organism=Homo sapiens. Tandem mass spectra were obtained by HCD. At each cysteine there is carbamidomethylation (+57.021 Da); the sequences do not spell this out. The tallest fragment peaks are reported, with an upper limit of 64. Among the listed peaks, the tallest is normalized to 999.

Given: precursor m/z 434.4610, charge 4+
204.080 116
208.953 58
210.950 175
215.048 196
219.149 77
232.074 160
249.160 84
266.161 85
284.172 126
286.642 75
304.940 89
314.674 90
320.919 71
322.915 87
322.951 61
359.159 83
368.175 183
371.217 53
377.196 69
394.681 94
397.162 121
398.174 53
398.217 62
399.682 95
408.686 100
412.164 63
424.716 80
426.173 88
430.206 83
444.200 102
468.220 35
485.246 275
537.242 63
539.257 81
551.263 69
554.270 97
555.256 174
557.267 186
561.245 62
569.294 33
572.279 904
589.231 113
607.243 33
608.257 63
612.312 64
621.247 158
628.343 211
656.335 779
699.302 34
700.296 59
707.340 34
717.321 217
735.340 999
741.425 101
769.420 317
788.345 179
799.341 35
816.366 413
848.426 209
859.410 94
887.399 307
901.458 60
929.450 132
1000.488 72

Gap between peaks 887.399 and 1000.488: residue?
The separation is 113.089, consistent with leucine or isoleucine (L/I) at residue mass 113.084.

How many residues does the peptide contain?
15 residues.

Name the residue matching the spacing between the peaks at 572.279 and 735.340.
Between the peaks lies a gap of 163.061, matching tyrosine (Y), for which the residue mass is 163.063.

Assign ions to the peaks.
- a2, 204.080
- b2, 232.074
- y2-H2O, 266.161
- y2, 284.172
- y5^2+, 286.642
- y6^2+, 368.175
- y3, 398.217
- y7^2+, 424.716
- int SSNH, 426.173
- precursor-NH3^4+, 430.206
- b8^2+, 444.200
- y4-NH3, 468.220
- y4, 485.246
- y5-H2O, 554.270
- y5, 572.279
- y6, 735.340
- y7, 848.426
- a8, 859.410
- b8, 887.399
- b9, 1000.488

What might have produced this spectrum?
ACSDRPTVIYSSNHK, confident, 99%

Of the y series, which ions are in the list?
y2, y3, y4, y5, y6 and y7.

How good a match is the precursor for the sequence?
The theoretical m/z is 434.4612, which gives an error of -0.4 ppm.

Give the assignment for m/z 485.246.
What appears at m/z 485.246 is y4, namely the last 4 residues (SNHK), charge 1+.

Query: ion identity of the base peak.
At m/z 735.340: y6, corresponding to the last 6 residues (YSSNHK), charge 1+.